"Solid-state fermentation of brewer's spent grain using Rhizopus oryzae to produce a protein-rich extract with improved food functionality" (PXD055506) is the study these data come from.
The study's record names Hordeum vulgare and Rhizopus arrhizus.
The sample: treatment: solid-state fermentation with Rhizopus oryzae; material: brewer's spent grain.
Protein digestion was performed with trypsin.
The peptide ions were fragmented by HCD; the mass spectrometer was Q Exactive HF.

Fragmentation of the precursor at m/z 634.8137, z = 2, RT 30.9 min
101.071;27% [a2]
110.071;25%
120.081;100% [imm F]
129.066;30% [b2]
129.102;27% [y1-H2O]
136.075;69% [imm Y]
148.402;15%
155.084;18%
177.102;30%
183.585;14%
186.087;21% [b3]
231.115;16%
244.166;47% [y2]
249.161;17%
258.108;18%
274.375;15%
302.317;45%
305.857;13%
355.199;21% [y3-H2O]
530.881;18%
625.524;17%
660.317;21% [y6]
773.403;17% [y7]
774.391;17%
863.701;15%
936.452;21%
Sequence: GAGFYLDATEPK, probability 0.99
Modified residues: none; Chemical formula: C58H85N13O19; Theoretical neutral mass: 1267.6085 Da; Precursor mass error: +3.4 ppm; Explained intensity: 55%; Cleavages seen: 5 of 11; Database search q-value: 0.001; Neutral mass: 1267.613 Da; Order not fixed by the main ion series: G1-A2, F4-Y5, D7-E10, P11-K12